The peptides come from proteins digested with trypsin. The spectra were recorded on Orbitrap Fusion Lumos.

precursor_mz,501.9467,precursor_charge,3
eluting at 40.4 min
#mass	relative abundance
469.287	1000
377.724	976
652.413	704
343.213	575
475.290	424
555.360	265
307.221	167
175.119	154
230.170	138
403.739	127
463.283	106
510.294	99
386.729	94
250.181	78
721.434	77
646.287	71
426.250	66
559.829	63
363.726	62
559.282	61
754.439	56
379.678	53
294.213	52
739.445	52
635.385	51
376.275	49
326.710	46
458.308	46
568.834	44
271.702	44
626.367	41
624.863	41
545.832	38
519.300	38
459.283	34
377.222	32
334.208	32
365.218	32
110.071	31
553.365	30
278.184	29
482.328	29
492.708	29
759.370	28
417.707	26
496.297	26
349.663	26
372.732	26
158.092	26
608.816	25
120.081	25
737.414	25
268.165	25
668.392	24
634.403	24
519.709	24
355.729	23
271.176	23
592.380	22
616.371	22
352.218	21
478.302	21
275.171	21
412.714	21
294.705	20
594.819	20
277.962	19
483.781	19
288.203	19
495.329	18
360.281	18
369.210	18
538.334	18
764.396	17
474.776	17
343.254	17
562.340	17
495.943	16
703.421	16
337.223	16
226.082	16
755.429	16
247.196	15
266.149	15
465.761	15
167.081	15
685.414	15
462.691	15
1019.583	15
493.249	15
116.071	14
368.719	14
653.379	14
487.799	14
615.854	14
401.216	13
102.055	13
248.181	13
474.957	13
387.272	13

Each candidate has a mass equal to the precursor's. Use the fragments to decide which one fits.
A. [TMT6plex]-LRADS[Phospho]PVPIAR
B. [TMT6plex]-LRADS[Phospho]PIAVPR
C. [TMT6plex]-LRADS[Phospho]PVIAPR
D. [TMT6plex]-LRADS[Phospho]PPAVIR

D - [TMT6plex]-LRADS[Phospho]PPAVIR. The b and y ions that match come to 9 for A, 9 for B, 9 for C and 14 for D.

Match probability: 99%
Assignments:
y1-NH3	158.092
y1	175.119
cleaved tag	230.170
b2(2+)	250.181
internal-PPA	266.149
internal-PAV	268.165
y2-NH3	271.176
y5(2+)	278.184
y2	288.203
y6(2+)	326.710
b4-H2O(2+)	334.208
b4(2+)	343.213
b1	343.254
internal-PPAV	365.218
b5-H3PO4(2+)	377.724
y3	387.272
b5-H2O(2+)	417.707
b6-H3PO4(2+)	426.250
y4	458.308
p-H3PO4(3+)	469.287
b7-H3PO4(2+)	474.776
internal-PPAVI	478.302
b2-NH3	482.328
p-H2O(3+)	495.943
b8-H3PO4(2+)	510.294
y5-NH3	538.334
b3-NH3	553.365
y5	555.360
b8(2+)	559.282
b9-H3PO4(2+)	559.829
b9(2+)	608.816
b10-H3PO4(2+)	616.371
y6-NH3	635.385
y6	652.413
b4-NH3	668.392
b4	685.414
y7-H3PO4	721.434
b5-H3PO4	754.439
b8-H3PO4	1019.583